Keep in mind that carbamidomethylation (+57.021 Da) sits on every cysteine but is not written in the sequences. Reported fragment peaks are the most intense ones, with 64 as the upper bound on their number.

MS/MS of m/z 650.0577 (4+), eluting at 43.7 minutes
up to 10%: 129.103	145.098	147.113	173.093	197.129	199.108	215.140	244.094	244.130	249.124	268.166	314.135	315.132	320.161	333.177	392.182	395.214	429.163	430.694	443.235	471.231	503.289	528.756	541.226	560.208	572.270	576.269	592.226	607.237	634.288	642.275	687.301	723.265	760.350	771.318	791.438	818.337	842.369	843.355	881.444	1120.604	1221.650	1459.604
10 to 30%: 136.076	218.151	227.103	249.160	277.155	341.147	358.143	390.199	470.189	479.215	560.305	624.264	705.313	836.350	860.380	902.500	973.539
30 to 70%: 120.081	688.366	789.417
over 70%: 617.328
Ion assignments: F immonium at 120.08 | y1-H2O at 129.10 | Y immonium at 136.08 | internal AT-CO at 145.10 | y1 at 147.11 | internal AT at 173.09 | internal IT-H2O at 197.13 | internal PE-CO at 199.11 | internal IT at 215.14 | y2 at 218.15 | internal PE at 227.10 | internal EN at 244.09 | internal TF at 249.12 | a2 at 249.16 | b2 at 277.16 | internal SPE at 314.14 | internal NEA at 315.13 | internal ATF at 320.16 | y3 at 333.18 | internal PEN at 341.15 | internal PEM at 358.14 | y4 at 390.20 | b3 at 392.18 | y9++ at 395.21 | internal DSPE at 429.16 | y10-NH3++ at 443.24 | internal PENE at 470.19 | b4 at 479.22 | y5 at 503.29 | internal PENEA at 541.23 | y6 at 560.31 | b5 at 576.27 | y7 at 617.33 | internal PENEAT at 642.28 | b6-H2O at 687.30 | y8 at 688.37 | b6 at 705.31 | y9 at 789.42 | b7-H2O at 818.34 | b7 at 836.35 | y18++ at 881.44 | y10 at 902.50 | y11 at 973.54 | y12 at 1120.60 | y13 at 1221.65 | b13-H2O at 1459.60
Proposed peptide: IYDSPEMPENEATFAITAGGIGDAK
Confidence: 99%
Error: +0.5 ppm
Backbone bonds with an ion: 19 of 24
Protein: Meiotic recombination protein DMC1/LIM15 homolog (DMC1, Q14565)
Residues: 315-339
Organism: Homo sapiens
Neutral mass: 2596.202 Da

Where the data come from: Sample organism: Homo sapiens. Protein cleavage by trypsin. Fragmentation type: HCD.